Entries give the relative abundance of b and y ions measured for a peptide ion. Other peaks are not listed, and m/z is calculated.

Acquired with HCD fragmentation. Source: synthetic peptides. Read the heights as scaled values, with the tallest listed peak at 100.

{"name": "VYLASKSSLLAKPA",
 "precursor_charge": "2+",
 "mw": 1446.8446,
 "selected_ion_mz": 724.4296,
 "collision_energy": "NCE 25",
 "mz": [187.1077,263.1390,315.2027,376.2231,386.2398,447.2602,499.3239,536.8217,567.3319,593.3637,631.3793,674.8954,679.9058,786.4720,949.5353,1001.5990,1062.6194,1072.6361,1133.6565,1185.7201,1261.7515],
 "intensity": [100,19,15,11,5,5,3,3,4,14,12,8,12,4,7,7,21,10,41,9,39],
 "label": ["y2","b2","y3","b3","y4","b4","y5","y11^2","b11^2","y12^2","b12^2","y13^2","b13^2","y8","b9","y10","b10","y11","b11","y12","b12"]}

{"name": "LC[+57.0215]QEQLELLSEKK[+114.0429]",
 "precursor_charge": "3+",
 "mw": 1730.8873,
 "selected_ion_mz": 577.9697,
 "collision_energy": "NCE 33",
 "mz": [261.1557,274.1220,359.7083,389.2507,402.1806,416.2504,518.2933,531.2231,605.3253,659.2817,718.4094,772.3658,809.9089,831.4935,901.4084,960.5360,1014.4924,1073.6201],
 "intensity": [17,16,4,31,11,1,16,17,100,43,58,23,3,33,26,12,6,3],
 "label": ["y1","b2","y5^2","y2","b3","y6^2","y3","b4","y4","b5","y5","b6","y12^2","y6","b7","y7","b8","y8"]}

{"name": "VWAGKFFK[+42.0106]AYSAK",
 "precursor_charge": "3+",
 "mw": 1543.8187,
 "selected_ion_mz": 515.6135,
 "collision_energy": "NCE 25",
 "mz": [286.1550,305.1819,468.2453,539.2824,566.3135,594.8242,630.3428,709.3879,723.3824,856.4564,1003.5247],
 "intensity": [13,1,1,2,3,13,100,2,35,3,5],
 "label": ["b2","y3","y4","y5","y9^2","y10^2","y11^2","y6","y12^2","y7","y8"]}

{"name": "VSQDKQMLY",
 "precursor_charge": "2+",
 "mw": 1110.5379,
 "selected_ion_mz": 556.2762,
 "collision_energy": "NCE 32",
 "mz": [182.0812,187.1077,295.1652,315.1663,343.6770,409.1973,426.2057,430.1932,463.2260,554.2643,558.2882,682.3593,686.3468,797.3862,817.3873,925.4448,930.4713,1012.4768],
 "intensity": [100,27,29,2,6,4,1,12,1,2,16,10,65,15,81,8,16,18],
 "label": ["y1","b2","y2","b3","b6^2","b7^2","y3","b4","y7^2","y4","b5","y5","b6","y6","b7","y7","b8","y8"]}

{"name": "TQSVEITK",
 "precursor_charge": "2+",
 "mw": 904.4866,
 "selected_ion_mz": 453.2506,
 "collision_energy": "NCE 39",
 "mz": [147.1128,230.1135,248.1605,317.1456,361.2445,490.2871,589.3555,676.3876,804.4462],
 "intensity": [50,39,100,10,39,32,12,42,1],
 "label": ["y1","b2","y2","b3","y3","y4","y5","y6","y7"]}

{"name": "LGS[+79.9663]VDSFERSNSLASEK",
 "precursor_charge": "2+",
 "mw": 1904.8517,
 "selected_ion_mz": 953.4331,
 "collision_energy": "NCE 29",
 "mz": [147.1128,276.1554,363.1874,434.2245,547.3086,552.2065,634.3406,677.8335,735.3470,784.8812,835.4156,868.3804,991.5167,1120.5593,1267.6277,1354.6598],
 "intensity": [31,37,84,79,15,18,16,100,45,87,18,41,27,12,13,31],
 "label": ["y1","y2","y3","y4","y5","b5","y6","y12^2","y13^2","y14^2","y8","y15^2","y9","y10","y11","y12"]}

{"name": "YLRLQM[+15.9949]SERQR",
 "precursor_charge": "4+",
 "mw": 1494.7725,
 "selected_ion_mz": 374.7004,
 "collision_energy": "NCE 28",
 "mz": [175.1190,230.1430,338.1803,407.2157,411.6980,433.2558,444.9103,475.7273,532.2693],
 "intensity": [3,3,5,29,5,3,100,1,3],
 "label": ["y1","y3^2","y5^2","y9^3","y6^2","b3","y10^3","y7^2","y8^2"]}

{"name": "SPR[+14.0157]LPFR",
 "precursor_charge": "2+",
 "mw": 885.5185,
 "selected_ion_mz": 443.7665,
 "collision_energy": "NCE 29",
 "mz": [175.1190,185.0921,234.6501,283.1765,322.1874,351.7241,355.2088,356.7107,400.2505,419.2401,468.2929,532.3242,565.3456,712.4141],
 "intensity": [100,11,2,24,3,6,16,8,16,74,34,93,2,94],
 "label": ["y1","b2","b4^2","b5^2","y2","y5^2","b3","b6^2","y6^2","y3","b4","y4","b5","b6"]}

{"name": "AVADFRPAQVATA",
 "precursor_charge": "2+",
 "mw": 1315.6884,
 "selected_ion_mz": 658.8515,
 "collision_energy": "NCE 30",
 "mz": [171.1128,191.1026,242.1499,262.1397,357.1768,361.2082,478.7511,504.2453,528.2853,563.8038,614.3276,657.3566,660.3464,757.3992,813.4577,828.4363,956.4948,960.5261,1055.5632,1075.5531,1126.6003,1146.5902],
 "intensity": [75,86,22,11,10,3,68,2,34,10,13,4,29,2,6,10,100,14,44,10,63,26],
 "label": ["b2","y2","b3","y3","b4","y4","b9^2","b5","b10^2","b11^2","b12^2","y7","b6","b7","y8","b8","b9","y9","b10","y10","b11","y11"]}

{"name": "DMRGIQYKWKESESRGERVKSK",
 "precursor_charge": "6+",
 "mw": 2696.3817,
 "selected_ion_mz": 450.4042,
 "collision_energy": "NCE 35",
 "mz": [147.1128,202.0916,231.1577,234.1448,349.5403,362.2398,403.1758,421.5652,460.1973,464.5794,507.2777,569.3042,573.2814,588.3282,612.0025,631.8442,666.3569,696.3655,760.4130,853.4526],
 "intensity": [99,12,10,21,34,10,15,16,50,23,40,54,39,16,12,48,17,100,45,21],
 "label": ["y1","b3^2","y4^2","y2","y9^3","y3","b3","y11^3","b4","y12^3","y13^3","y14^3","b5","y10^2","y15^3","y11^2","y16^3","y12^2","y13^2","y14^2"]}

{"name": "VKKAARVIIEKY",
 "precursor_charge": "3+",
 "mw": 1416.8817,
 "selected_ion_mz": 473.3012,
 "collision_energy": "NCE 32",
 "mz": [182.0812,228.1707,310.1761,327.7241,333.1971,377.2583,433.8004,439.2187,490.3424,498.3398,531.8190,552.3028,554.8637,595.8664,618.9112,654.4410,659.9139,665.3868,753.5094,866.5934],
 "intensity": [100,10,27,7,2,19,19,8,16,2,16,12,17,61,7,4,14,8,9,3],
 "label": ["y1","b2","y2","b6^2","y5^2","b7^2","b8^2","y3","b9^2","b5","y9^2","y4","b10^2","y10^2","b11^2","b6","y11^2","y5","b7","b8"]}

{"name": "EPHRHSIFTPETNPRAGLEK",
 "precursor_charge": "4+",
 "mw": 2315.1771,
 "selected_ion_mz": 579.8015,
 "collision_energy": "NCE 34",
 "mz": [147.1128,227.1026,276.1554,329.1644,372.6805,385.7296,404.5508,429.2225,438.2334,442.7511,446.2609,493.2749,502.7567,517.2980,520.2626,553.2805,557.7962,606.3226,651.6815,656.8464,666.3282,697.3679,730.3806,744.3536,770.4519,857.4377,884.4948,985.5425,1004.5061,1114.5851,1211.6378],
 "intensity": [51,19,7,3,11,4,14,7,6,2,3,13,9,3,3,9,8,100,6,25,4,9,13,4,16,4,8,14,3,6,15],
 "label": ["y1","b2","y2","b5^2","b6^2","y7^2","y11^3","b7^2","y12^3","y8^2","y4","y9^2","b8^2","y5","b4","b9^2","y10^2","y11^2","y17^3","y12^2","b11^2","y18^3","y13^2","b6","y7","b7","y8","y9","b8","y10","y11"]}